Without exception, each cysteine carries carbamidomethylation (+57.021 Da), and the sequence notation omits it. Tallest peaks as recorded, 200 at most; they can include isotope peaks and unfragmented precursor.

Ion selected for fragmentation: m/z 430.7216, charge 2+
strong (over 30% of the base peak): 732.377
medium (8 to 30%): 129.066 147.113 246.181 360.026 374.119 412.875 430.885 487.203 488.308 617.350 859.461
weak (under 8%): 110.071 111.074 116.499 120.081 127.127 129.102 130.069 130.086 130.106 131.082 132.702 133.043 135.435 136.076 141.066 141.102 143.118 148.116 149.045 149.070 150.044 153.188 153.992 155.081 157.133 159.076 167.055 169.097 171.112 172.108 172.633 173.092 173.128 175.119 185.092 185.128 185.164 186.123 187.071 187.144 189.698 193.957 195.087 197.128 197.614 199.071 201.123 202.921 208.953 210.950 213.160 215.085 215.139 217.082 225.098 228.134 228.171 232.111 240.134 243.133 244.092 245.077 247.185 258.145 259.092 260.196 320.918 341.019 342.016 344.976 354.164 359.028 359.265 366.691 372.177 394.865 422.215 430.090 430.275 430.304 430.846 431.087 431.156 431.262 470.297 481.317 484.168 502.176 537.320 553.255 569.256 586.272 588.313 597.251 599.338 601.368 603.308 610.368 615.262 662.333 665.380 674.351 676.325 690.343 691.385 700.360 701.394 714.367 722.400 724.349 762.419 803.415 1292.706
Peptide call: GADEELVK, 0.99
Elemental formula: C36H61N9O15; Monoisotopic mass: 859.4287 Da; Explained intensity: 62%; Backbone bonds with an ion: 7 of 7; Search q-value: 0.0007; Observed mass: 859.429 Da; Stretches of unproven order: none
What each peak is: 129.066 (b2), 129.102 (y1-H2O), 130.069 (b2 isotope), 130.086 (y1-NH3), 130.106 (y1-H2O isotope), 147.113 (y1), 148.116 (y1 isotope), 159.076 (int AD-CO), 185.164 (int LV-CO), 187.071 (int AD), 213.160 (int LV), 215.139 (int EL-CO), 217.082 (int DE-CO), 228.171 (y2-H2O), 243.133 (int EL), 244.092 (b3), 245.077 (int DE), 246.181 (y2), 247.185 (y2 isotope), 259.092 (int EE), 354.164 (int EEL-H2O), 359.265 (y3), 366.691 (y6++), 372.177 (int EEL), 374.119 (int DEE), 470.297 (y4-H2O), 484.168 (b5-H2O), 487.203 (int DEEL), 488.308 (y4), 502.176 (b5), 597.251 (b6-H2O), 599.338 (y5-H2O), 615.262 (b6), 617.350 (y5), 714.367 (y6-H2O), 732.377 (y6), 803.415 (y7)

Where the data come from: Cleaved with trypsin. Source instrument: Orbitrap Fusion Lumos. Fragment m/z values are singly charged equivalents where a charge could be assigned, and as recorded otherwise.